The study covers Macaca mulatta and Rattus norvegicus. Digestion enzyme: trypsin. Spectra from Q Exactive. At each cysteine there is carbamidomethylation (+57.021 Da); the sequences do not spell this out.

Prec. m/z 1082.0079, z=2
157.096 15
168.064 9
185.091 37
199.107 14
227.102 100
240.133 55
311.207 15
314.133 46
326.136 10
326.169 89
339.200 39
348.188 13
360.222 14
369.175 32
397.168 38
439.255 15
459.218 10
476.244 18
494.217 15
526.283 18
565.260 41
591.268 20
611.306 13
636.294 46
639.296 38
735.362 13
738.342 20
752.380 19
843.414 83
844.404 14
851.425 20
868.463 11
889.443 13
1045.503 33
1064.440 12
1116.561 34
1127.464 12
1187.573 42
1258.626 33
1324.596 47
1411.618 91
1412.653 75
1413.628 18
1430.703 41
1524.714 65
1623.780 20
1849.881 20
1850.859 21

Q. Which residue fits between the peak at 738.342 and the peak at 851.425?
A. gap=113.083; residue=leucine or isoleucine (L/I); residue mass=113.084

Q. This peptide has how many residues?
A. Peptide length = 19 residues.

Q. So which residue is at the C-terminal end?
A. K, that is, lysine.

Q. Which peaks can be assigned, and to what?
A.
157.096 → a2
185.091 → b2
314.133 → b3
326.169 → internal PEV
348.188 → y3
439.255 → internal PEVL
459.218 → y4-NH3
476.244 → y4
526.283 → internal PEVLS
591.268 → y5
639.296 → b6
738.342 → y6
752.380 → b7
851.425 → y7
1324.596 → y11
1411.618 → y12
1524.714 → y13
1623.780 → y14
1849.881 → y16

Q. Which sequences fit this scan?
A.
1) SPEPEVLSTQEDLFDQSNK: 99%

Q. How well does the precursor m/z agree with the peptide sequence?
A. Using the theoretical m/z of 1082.0080, one obtains an error of -0.1 ppm.

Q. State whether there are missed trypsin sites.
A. Count: 0.

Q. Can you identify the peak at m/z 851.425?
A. The m/z 851.425 peak is y7, meaning the last 7 residues (LFDQSNK), charge 1+.

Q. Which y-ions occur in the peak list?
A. y3, y4, y5, y6, y7, y11, y12, y13, y14 and y16.